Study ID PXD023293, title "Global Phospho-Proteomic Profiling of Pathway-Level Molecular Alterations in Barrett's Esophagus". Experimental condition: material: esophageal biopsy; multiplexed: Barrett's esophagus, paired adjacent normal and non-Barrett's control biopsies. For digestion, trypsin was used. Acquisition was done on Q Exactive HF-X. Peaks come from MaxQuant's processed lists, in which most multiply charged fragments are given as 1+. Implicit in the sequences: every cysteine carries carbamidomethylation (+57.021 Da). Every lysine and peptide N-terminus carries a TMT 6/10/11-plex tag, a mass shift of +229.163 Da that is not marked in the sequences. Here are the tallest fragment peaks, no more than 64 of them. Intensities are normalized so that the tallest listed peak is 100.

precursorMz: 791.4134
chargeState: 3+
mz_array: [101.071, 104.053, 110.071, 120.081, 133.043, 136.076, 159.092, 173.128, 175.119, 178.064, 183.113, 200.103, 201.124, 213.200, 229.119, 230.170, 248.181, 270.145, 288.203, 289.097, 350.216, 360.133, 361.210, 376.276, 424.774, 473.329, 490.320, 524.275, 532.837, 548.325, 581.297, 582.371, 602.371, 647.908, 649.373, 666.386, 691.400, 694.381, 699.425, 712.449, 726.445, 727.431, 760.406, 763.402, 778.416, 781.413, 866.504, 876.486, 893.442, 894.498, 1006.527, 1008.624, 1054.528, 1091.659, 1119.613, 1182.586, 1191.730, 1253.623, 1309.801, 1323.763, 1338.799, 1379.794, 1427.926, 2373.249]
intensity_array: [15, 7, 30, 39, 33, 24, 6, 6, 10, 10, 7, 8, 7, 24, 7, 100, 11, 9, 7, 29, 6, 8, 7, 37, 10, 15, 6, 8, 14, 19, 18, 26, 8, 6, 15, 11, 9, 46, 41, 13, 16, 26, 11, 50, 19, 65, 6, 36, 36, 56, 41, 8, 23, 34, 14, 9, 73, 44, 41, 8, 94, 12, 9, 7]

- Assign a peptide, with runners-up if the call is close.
  MYGISLCQAILDETKGD
Reliability: 99%

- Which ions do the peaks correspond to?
  - 101.071: Imm-Q
- 104.053: Imm-M
- 133.043: Imm-C(cam)
- 136.076: Imm-Y
- 230.170: tag ion
- 360.133: CQA internal
- 361.210: b1
- 524.275: b2
- 548.325: y3
- 581.297: b3
- 649.373: y4
- 666.386: a4
- 694.381: b4
- 760.406: y5-H2O
- 763.402: b5-H2O
- 778.416: y5
- 781.413: b5
- 866.504: a6
- 876.486: b6-H2O
- 893.442: y6
- 894.498: b6
- 1006.527: y7
- 1054.528: b7
- 1119.613: y8
- 1182.586: b8
- 1253.623: b9

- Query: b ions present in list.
  b1, b2, b3, b4, b5, b6, b7, b8 and b9.

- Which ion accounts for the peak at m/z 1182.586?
  The peak at m/z 1182.586 comes from b8, that is, the first 8 residues (MYGISLCQ), charge 1+.

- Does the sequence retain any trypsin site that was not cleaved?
  After K15; 1 in total.